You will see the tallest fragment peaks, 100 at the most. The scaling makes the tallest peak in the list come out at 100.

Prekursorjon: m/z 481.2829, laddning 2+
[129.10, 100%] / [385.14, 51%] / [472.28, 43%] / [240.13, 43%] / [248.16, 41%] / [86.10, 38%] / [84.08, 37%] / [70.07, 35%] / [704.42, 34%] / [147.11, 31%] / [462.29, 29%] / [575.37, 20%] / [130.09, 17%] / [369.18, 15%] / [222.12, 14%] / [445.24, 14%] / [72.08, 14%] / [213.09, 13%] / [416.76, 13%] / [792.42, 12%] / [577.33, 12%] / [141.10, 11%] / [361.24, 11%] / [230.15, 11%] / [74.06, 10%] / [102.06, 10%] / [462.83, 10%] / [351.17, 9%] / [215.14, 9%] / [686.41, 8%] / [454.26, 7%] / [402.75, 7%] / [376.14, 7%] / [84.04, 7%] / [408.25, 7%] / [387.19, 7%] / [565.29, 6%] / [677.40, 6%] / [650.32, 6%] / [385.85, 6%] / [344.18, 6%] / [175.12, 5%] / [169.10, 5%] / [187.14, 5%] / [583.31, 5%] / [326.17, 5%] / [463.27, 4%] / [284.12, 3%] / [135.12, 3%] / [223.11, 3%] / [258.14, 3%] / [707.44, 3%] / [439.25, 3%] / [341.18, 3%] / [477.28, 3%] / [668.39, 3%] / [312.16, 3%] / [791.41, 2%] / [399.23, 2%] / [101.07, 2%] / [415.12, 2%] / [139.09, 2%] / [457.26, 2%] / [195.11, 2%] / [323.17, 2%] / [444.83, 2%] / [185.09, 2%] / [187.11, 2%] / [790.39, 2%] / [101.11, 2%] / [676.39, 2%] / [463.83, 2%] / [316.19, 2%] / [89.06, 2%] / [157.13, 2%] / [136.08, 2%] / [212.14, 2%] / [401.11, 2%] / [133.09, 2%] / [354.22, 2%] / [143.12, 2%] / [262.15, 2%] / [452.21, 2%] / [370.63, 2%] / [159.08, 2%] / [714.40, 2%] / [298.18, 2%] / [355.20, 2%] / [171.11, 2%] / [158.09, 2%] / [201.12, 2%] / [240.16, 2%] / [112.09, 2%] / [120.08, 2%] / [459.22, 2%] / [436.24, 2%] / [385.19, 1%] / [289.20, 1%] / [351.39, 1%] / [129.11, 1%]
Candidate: EKEITITK
Confidence: 99%
Modifications: none
Calculated monoisotopic mass: 960.5492 Da
Precursor mass error: +2.2 ppm
Intensity explained: 62%
Cleavages seen: 7 of 7
Observed mass: 960.551 Da
Residues the ladder does not order: none
Ions assigned:
* 74.06 = T immonium
* 84.04 = E-H2O immonium
* 84.08 = K-NH3 immonium
* 86.10 = L/I immonium
* 101.11 = K immonium
* 102.06 = a1
* 129.10 = y1-H2O
* 130.09 = y1-NH3
* 147.11 = y1
* 187.14 = int. IT-CO
* 215.14 = int. IT
* 230.15 = a2
* 240.13 = b2-H2O
* 248.16 = y2
* 258.14 = b2
* 298.18 = int. TIT-H2O
* 316.19 = int. TIT
* 326.17 = int. EIT-H2O
* 344.18 = int. EIT
* 361.24 = y3
* 369.18 = b3-H2O
* 387.19 = b3
* 399.23 = b7-H2O²⁺
* 408.25 = y7-NH3²⁺
* 416.76 = y7²⁺
* 457.26 = int. EITI
* 462.29 = y4
* 472.28 = precursor-H2O²⁺
* 575.37 = y5
* 583.31 = b5-H2O
* 686.41 = y6-H2O
* 704.42 = y6
* 714.40 = b6

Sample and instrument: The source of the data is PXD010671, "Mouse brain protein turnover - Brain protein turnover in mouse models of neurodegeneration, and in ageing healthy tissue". The sample under study is from Mus musculus. Sample details: medium: heavy lysine (13C6-lysine) diet. Proteins were proteolysed with trypsin. Precursors were fragmented using HCD; instrument: Q Exactive.